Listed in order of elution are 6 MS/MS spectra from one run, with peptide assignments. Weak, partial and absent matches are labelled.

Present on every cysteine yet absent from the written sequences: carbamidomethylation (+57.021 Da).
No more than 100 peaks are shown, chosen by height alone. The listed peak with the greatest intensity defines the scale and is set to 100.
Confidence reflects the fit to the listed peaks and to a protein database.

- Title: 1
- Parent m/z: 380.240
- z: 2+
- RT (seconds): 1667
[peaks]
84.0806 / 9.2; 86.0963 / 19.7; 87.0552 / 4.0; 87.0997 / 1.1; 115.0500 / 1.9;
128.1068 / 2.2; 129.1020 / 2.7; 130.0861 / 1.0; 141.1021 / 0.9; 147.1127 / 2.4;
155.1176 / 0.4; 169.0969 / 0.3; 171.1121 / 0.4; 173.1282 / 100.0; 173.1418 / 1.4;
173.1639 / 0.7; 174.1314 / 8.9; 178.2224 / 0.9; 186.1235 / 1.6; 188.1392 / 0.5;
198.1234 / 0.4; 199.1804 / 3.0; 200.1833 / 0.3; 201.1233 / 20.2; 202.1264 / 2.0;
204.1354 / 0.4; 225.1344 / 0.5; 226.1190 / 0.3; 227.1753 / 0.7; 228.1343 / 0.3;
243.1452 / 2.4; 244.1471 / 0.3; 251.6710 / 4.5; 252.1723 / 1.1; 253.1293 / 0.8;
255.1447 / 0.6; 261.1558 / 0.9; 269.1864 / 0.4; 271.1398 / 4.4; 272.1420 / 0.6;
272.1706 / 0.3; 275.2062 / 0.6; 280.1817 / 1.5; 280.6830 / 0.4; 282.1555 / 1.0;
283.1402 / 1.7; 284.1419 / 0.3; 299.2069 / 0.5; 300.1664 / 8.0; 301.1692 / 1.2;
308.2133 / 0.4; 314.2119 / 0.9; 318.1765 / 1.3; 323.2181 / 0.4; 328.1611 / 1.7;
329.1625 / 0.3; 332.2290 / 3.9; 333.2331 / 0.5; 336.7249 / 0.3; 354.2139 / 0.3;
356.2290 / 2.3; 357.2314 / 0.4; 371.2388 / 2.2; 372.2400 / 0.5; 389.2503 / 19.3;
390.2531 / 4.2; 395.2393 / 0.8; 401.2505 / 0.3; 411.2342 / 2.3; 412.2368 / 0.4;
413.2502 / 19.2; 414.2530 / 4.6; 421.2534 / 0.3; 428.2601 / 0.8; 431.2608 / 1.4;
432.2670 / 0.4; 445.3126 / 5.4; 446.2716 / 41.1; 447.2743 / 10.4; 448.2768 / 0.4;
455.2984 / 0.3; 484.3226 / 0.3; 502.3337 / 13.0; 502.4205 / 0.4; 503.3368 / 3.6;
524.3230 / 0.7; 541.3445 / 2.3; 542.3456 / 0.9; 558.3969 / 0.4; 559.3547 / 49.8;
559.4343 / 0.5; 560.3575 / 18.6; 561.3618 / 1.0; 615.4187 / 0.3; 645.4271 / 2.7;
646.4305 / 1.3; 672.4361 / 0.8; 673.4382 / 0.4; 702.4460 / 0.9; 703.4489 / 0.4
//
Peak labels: 147.1127: y1 +K, 275.2062: y2 +K, 389.2503: y3 +N, 446.2716: y4 +G, 559.3547: y5 +L, 280.1817: y5²⁺, 672.4361: y6 +I, 336.7249: y6²⁺, 201.1233: b2 +SI, 129.1020: y1-H2O, 130.0861: y1-NH3, 371.2388: y3-H2O, 428.2601: y4-H2O, 173.1282: a2, 171.1121: internal LG, 199.1804: internal IL-CO, 227.1753: internal IL, 243.1452: internal NK, 300.1664: internal GNK, 413.2502: internal LGNK, 84.0806: imm. K-NH3, 86.0963: imm. L/I, 87.0552: imm. N, 87.0997: imm. L/I iso1, 174.1314: a2 iso1, 200.1833: internal IL-CO iso1, 202.1264: b2 iso1, 244.1471: internal NK iso1, 280.6830: y5²⁺ iso1, 301.1692: internal GNK iso1, 372.2400: y3-H2O iso1, 390.2531: y3 iso1, 414.2530: internal LGNK iso1, 447.2743: y4 iso1, 448.2768: y4 iso2, 560.3575: y5 iso1, 561.3618: y5 iso2, 673.4382: y6 iso1
Proposed peptides:
1) SILGNKK (prob. 45%)
2) SLGLTIR (prob. 15%)
The fragments do not clearly separate these candidates.

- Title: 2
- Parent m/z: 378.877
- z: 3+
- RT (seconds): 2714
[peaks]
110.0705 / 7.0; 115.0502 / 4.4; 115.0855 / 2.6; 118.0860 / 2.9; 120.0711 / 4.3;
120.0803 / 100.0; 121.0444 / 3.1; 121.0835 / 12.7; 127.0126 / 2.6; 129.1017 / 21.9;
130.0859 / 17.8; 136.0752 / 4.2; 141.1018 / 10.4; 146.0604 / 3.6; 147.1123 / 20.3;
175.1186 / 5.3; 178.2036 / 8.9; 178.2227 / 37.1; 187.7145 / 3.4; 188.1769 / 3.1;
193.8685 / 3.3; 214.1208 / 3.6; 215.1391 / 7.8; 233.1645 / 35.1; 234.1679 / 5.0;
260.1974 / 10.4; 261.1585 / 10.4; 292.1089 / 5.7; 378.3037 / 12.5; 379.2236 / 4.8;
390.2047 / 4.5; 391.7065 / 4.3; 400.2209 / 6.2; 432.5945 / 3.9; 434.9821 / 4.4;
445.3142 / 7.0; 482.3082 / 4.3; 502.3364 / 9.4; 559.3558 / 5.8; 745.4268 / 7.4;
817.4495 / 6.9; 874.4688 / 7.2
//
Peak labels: 147.1123: y1 +K, 260.1974: y2 +I, 502.3364: y3 +K(+114.04), 745.4268: y5 +EN, 874.4688: y6 +E, 261.1585: b2 +FL, 390.2047: b3 +E, 129.1017: y1-H2O, 130.0859: y1-NH3, 233.1645: a2, 120.0803: imm. F, 121.0835: imm. F iso1, 234.1679: a2 iso1
Proposed peptides:
1) FLEENK(+114.04)IK (prob. 75%)

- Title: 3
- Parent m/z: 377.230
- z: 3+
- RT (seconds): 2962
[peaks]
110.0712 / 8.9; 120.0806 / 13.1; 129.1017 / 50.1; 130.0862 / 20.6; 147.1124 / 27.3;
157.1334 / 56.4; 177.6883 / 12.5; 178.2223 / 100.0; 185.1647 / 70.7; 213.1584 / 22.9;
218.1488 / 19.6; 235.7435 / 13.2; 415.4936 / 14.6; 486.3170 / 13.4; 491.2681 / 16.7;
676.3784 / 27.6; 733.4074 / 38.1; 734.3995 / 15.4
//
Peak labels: 147.1124: y1 +K, 218.1488: y2 +A, 491.2681: y4 +CI, 733.4074: y5 +K(+114.04), 213.1584: b2 +LV, 129.1017: y1-H2O, 130.0862: y1-NH3, 185.1647: a2
Proposed peptides:
1) LVAIK(+114.04)CIAK (prob. 90%)

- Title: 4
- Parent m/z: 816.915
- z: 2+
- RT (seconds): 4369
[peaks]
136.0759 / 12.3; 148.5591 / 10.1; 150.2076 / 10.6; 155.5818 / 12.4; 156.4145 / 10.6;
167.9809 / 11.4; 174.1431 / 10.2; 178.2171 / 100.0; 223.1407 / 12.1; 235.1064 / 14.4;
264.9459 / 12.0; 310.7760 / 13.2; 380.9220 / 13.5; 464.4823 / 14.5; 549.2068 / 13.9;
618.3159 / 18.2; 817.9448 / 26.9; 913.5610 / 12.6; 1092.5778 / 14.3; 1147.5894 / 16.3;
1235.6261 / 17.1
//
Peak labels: no ion series assigned
Proposed peptides: no confident match

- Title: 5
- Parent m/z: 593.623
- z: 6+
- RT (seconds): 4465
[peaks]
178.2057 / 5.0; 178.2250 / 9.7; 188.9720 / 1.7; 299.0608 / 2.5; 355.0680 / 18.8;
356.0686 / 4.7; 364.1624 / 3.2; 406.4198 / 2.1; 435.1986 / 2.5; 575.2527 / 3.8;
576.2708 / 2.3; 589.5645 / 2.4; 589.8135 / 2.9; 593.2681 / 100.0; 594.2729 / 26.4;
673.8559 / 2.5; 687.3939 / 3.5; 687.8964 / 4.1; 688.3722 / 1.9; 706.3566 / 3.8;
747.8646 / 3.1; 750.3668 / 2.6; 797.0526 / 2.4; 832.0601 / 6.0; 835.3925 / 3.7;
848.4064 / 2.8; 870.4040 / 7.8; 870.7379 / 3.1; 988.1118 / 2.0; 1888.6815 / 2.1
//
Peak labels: no ion series assigned
Proposed peptides: no peptide assigned

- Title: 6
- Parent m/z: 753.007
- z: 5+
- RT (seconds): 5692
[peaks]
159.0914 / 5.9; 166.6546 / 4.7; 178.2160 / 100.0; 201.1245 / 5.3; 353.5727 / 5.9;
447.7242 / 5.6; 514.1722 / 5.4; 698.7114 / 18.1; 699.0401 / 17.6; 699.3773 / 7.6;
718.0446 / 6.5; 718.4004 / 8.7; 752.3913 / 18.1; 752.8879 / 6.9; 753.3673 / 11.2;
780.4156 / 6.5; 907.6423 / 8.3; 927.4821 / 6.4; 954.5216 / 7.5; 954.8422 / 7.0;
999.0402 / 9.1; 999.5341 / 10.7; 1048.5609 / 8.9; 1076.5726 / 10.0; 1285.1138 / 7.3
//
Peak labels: no ion series assigned
Proposed peptides: no peptide assigned

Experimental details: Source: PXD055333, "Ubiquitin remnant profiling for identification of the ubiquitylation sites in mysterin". Sample: Homo sapiens. Protease for the digest: trypsin. Run on Orbitrap Fusion Lumos, fragmented with HCD.